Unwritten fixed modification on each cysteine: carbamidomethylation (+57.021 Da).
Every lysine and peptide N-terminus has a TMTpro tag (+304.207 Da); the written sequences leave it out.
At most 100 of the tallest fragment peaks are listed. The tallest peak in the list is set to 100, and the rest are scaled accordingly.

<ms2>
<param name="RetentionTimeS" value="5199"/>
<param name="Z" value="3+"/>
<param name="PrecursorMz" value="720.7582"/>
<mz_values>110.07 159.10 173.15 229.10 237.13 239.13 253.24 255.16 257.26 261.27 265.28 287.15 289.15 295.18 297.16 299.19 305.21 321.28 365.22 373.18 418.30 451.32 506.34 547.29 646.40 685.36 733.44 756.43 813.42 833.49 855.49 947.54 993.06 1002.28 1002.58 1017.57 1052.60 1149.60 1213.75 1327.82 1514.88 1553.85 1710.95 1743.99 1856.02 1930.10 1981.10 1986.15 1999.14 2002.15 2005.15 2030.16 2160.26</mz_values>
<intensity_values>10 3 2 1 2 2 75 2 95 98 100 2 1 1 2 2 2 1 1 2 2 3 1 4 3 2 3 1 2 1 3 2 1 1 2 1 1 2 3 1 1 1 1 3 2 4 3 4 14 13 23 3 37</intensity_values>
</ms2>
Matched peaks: 451.32 = y1 +K, 506.34 = y3++ +QK, 1213.75 = y5 +SD, 1514.88 = y8 +SVD, 418.30 = b1 +L, 646.40 = b3 +EV, 733.44 = b4 +S, 947.54 = b6 +VD, 1149.60 = b8 +SD, 855.49 = b10++ +QK, 2160.26 = precursor, 305.21 = intact tag
Candidates:
1. LEVSVDSDQKK 90%
Chemical formula: C76[13C]21H165N17[15N]6O30
Explained intensity: 11%
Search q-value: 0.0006
Observed mass: 2159.253 Da
Order taken from the database: E2-V3, V5-D6, S7-D8, Q9-K10

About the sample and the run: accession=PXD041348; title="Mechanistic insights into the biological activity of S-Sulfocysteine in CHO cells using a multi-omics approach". Sample origin: Cricetulus griseus. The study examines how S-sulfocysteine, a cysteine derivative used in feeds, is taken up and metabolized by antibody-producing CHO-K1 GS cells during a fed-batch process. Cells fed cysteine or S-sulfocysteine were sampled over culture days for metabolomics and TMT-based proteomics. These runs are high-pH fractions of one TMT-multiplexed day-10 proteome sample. Sample conditions: run type: fraction series; strain: CHO-K1 GS; material: cells; extract: tryptic peptides, high pH reversed-phase fraction; fraction: fraction 3. The digest was prepared with trypsin. Recorded on timsTOF Pro.